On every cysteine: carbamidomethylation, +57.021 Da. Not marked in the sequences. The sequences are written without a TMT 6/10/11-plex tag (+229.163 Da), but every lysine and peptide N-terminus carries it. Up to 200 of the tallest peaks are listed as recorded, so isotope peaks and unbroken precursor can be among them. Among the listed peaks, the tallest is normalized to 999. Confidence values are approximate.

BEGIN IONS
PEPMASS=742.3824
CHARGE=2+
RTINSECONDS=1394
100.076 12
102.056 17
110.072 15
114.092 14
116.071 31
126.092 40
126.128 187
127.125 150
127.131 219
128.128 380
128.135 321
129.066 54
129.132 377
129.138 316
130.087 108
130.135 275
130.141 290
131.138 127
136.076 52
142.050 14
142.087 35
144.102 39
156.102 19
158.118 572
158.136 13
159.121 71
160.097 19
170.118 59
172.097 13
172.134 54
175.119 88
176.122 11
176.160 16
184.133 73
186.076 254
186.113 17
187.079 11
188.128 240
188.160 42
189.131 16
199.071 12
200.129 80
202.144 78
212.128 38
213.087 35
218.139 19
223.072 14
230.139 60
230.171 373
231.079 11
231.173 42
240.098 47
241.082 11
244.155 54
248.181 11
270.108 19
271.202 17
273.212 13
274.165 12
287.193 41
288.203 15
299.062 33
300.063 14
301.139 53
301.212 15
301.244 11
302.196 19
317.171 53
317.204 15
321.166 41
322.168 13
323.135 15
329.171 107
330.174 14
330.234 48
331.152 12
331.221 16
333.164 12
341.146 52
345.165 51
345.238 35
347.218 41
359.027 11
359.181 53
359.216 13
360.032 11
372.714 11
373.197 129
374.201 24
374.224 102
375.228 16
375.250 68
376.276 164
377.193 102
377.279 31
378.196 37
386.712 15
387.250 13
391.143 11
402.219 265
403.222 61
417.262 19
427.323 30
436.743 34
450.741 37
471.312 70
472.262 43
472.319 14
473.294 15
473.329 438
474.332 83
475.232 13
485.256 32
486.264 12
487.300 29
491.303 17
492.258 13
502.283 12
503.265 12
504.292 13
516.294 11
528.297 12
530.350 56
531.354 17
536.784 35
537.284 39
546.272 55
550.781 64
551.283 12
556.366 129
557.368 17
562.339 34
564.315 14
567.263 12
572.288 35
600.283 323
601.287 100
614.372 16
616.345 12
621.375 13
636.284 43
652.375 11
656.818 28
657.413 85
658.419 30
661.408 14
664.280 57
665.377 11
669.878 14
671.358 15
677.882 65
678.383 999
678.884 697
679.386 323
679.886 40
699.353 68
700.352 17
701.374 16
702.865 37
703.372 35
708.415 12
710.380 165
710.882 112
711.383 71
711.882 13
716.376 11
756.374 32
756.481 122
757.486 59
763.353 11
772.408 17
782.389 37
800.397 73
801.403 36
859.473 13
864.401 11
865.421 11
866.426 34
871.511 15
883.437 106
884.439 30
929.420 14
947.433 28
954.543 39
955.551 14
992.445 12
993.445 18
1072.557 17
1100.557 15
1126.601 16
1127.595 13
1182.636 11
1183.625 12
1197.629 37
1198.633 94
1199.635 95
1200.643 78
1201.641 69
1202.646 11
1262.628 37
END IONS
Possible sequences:
  GDM[Oxidation]DVTM[Oxidation]PK [strong, 90%]
Mods: oxidation on M3 and oxidation on M7; Elemental formula: C56[13C]8H108N12[15N]2O21S2; Explained intensity: 43%; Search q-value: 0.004; Source protein: AHNAK nucleoprotein (Ahnak, E9Q616); Precursor neutral mass: 1482.750 Da; Residues whose order the peaks leave open: M3-D4
What each peak is:
mz,ion
376.276,y1 +K
473.329,y2 +P
287.193,b1 +G
402.219,b2 +D
664.280,b4 +M[Oxidation]D
763.353,b5 +V
864.401,b6 +T
556.366,y3-CH4SO
657.413,y4-CH4SO
756.481,y5-CH4SO
871.511,y6-CH4SO
485.256,b3-CH4SO
600.283,b4-CH4SO
699.353,b5-CH4SO
800.397,b6-CH4SO
947.433,b7-CH4SO
374.224,a2
636.284,a4
710.380,prec-CH4SO++
230.171,cleaved tag
126.128,tag reporter
127.125,tag reporter
127.131,tag reporter
128.128,tag reporter
128.135,tag reporter
129.132,tag reporter
129.138,tag reporter
130.135,tag reporter
130.141,tag reporter
131.138,tag reporter
231.173,cleaved tag 13C
375.228,a2 13C
377.279,y1 13C
403.222,b2 13C
474.332,y2 13C
486.264,b3-CH4SO 13C
557.368,y3-CH4SO 13C
601.287,b4-CH4SO 13C
658.419,y4-CH4SO 13C
700.352,b5-CH4SO 13C
710.882,prec-CH4SO++ 13C
711.383,prec-CH4SO++ 13C2
711.882,prec-CH4SO++ 13C3
757.486,y5-CH4SO 13C
801.403,b6-CH4SO 13C

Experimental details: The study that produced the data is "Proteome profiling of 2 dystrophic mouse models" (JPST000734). Organism(s): Mus musculus. Recorded for this sample: strain: C57BL/6 background; material: tibialis anterior muscle; health: mixed: healthy and Duchenne muscular dystrophy models; multiplexed genotypes: wild type, mdx, mdx52 (3 mice each); fraction: IEF fraction 23. For digestion, trypsin was used. Fragmentation was carried out by HCD, with Q Exactive as the instrument.